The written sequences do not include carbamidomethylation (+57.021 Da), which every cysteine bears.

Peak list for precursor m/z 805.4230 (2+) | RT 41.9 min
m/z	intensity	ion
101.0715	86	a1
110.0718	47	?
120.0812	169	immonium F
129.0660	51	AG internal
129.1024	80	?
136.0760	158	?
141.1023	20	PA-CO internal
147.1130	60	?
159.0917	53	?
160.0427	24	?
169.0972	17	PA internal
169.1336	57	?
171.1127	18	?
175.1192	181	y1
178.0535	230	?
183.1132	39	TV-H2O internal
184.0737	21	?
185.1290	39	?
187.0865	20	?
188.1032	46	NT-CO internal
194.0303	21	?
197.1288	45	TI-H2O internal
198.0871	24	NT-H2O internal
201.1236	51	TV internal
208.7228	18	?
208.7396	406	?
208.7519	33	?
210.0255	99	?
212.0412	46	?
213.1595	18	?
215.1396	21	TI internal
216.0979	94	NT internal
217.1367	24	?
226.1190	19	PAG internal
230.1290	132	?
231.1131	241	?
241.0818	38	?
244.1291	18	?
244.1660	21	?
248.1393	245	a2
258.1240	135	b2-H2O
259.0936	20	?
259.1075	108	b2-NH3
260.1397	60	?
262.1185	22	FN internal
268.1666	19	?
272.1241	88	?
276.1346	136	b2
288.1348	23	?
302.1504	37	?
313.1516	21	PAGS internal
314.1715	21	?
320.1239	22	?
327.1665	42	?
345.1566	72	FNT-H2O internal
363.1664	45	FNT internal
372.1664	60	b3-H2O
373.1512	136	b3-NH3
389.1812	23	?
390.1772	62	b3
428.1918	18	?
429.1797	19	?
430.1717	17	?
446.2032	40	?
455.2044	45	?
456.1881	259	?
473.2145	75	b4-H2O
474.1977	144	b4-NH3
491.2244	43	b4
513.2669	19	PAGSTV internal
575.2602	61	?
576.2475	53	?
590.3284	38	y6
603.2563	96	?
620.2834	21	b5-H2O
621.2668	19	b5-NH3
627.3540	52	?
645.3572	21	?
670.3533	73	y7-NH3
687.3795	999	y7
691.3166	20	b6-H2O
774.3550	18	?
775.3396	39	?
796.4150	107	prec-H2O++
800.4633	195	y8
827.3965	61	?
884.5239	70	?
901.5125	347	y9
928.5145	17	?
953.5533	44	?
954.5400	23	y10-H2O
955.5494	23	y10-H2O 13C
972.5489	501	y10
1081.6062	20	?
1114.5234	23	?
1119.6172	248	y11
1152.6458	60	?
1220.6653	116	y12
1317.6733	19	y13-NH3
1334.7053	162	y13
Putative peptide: QFNTFATIPAGSTVR, 99%
Modifications: none
Chemical formula: C72H112N20O22
Calculated mass: 1608.8260 Da
Error: +3.4 ppm
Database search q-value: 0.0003
Neutral mass: 1608.831 Da

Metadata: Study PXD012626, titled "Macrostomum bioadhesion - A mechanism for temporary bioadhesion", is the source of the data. In terms of species, the sample is from Macrostomum lignano. Sample conditions: strain: DV1; material: tail tissue; extract: deglycosylated. Proteins were subjected to digestion with trypsin. Instrument and fragmentation method: Q Exactive, HCD.